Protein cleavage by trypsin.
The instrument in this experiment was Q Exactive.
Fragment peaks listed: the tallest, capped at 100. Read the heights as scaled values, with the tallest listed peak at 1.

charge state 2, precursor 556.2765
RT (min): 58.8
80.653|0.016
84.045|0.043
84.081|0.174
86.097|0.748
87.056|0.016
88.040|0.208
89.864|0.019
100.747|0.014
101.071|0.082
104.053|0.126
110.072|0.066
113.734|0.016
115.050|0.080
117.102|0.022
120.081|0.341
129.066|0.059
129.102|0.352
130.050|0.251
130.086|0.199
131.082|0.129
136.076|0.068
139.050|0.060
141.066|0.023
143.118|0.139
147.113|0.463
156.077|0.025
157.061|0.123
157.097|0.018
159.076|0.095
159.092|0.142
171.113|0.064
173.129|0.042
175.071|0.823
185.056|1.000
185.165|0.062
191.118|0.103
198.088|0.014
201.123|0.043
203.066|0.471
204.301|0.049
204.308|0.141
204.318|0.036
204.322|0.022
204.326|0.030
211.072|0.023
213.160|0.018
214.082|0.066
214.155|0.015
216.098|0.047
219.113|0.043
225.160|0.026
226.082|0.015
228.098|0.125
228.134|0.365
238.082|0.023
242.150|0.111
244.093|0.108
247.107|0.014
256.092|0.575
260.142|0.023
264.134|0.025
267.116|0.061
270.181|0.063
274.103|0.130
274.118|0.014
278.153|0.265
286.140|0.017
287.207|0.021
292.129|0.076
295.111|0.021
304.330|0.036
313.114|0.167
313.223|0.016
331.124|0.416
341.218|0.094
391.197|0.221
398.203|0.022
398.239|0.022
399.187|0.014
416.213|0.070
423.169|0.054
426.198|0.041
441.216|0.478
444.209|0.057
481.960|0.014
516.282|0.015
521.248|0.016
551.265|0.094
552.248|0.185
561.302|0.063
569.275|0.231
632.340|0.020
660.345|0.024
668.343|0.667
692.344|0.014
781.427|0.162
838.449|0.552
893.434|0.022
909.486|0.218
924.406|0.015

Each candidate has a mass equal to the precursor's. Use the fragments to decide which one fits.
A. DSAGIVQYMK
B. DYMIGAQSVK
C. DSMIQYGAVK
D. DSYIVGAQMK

A.

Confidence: 99%
Ion assignments: y1 = 147.113, y2 = 278.153, y3 = 441.216, y4 = 569.275, y5 = 668.343, y6 = 781.427, y7 = 838.449, y8 = 909.486, b2 = 203.066, b3 = 274.103, b4 = 331.124, b5 = 444.209, y1-H2O = 129.102, y1-NH3 = 130.086, y2-H2O = 260.142, y4-H2O = 551.265, y4-NH3 = 552.248, b2-H2O = 185.056, b3-H2O = 256.092, b4-H2O = 313.114, b5-H2O = 426.198, a1 = 88.040, a2 = 175.071, a5 = 416.213, internal-AG = 129.066, internal-SA-CO = 131.082, internal-SA-H2O = 141.066, internal-GI-CO = 143.118, internal-SA = 159.076, internal-GI = 171.113, internal-IV-CO = 185.165, internal-SAG-H2O = 198.088, internal-IV = 213.160, internal-SAG = 216.098, internal-VQ = 228.134, internal-AGI = 242.150, internal-QY-CO = 264.134, internal-YM-CO = 267.116, internal-GIV = 270.181, internal-QY = 292.129, internal-YM = 295.111, internal-IVQ = 341.218, internal-VQY = 391.197, internal-GIVQ = 398.239, internal-QYM = 423.169, Q-NH3 immonium = 84.045, K-NH3 immonium = 84.081, L/I immonium = 86.097, Q immonium = 101.071, M immonium = 104.053, Y immonium = 136.076